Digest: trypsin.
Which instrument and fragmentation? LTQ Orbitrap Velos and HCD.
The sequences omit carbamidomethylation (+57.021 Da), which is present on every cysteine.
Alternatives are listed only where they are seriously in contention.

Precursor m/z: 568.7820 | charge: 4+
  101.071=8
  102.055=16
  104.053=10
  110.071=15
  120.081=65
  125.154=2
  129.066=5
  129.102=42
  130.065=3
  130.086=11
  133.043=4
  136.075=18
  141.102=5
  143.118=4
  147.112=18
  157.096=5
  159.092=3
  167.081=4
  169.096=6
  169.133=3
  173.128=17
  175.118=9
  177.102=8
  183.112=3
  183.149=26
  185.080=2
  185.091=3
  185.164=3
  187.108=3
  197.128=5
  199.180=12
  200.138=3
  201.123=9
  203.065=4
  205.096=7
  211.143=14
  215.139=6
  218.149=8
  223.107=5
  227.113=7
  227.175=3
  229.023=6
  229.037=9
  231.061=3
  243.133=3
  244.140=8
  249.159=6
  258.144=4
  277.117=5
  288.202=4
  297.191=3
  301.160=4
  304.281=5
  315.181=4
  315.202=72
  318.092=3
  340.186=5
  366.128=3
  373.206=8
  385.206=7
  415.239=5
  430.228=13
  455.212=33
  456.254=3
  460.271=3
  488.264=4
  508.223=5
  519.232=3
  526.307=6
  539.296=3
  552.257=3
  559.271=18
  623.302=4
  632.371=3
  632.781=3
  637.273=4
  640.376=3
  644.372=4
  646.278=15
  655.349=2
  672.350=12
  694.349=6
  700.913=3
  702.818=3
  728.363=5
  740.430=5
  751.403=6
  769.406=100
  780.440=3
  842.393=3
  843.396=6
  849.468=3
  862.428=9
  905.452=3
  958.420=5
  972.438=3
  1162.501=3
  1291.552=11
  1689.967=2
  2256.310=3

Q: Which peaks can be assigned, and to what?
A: {"147.112": "y1", "218.149": "y2", "315.202": "y3", "430.228": "y4", "559.271": "y5", "672.350": "y6", "769.406": "y7", "385.206": "y7²⁺", "244.140": "b2", "301.160": "b3", "526.307": "b5", "728.363": "b7", "843.396": "b8", "958.420": "b9", "508.223": "b10²⁺", "1162.501": "b11", "1291.552": "b12", "646.278": "b12²⁺", "702.818": "b13²⁺", "129.102": "y1-H2O", "130.086": "y1-NH3", "200.138": "y2-H2O", "201.123": "y2-NH3", "297.191": "y3-H2O", "751.403": "y7-H2O", "227.113": "b2-NH3", "637.273": "b12-H2O²⁺", "141.102": "int(PA-CO)", "169.096": "int(PA)", "169.133": "int(VP-CO)", "177.102": "int(GF-CO)", "183.149": "int(PI-CO)", "197.128": "int(VP)", "203.065": "int(SD)", "205.096": "int(GF)", "211.143": "int(PI)", "215.139": "int(EI-CO)", "231.061": "int(DD)", "243.133": "int(EI)", "277.117": "int(FE)", "318.092": "int(SDD)", "340.186": "int(PIE)", "455.212": "int(PIED)", "623.302": "int(PIEDPA)", "102.055": "immonium E", "120.081": "immonium F"}

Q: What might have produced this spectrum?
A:
  SRGPKSDDDGFEIVPIEDPAK - 0.99

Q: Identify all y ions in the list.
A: y1, y2, y3, y4, y5, y6 and y7.

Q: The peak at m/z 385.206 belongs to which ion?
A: m/z 385.206 = y7²⁺; the last 7 residues (PIEDPAK), charge 2+.

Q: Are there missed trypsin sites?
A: The peptide has 2, after R2 and K5.

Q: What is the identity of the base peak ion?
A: The peak at m/z 769.406 comes from y7, that is, the last 7 residues (PIEDPAK), charge 1+.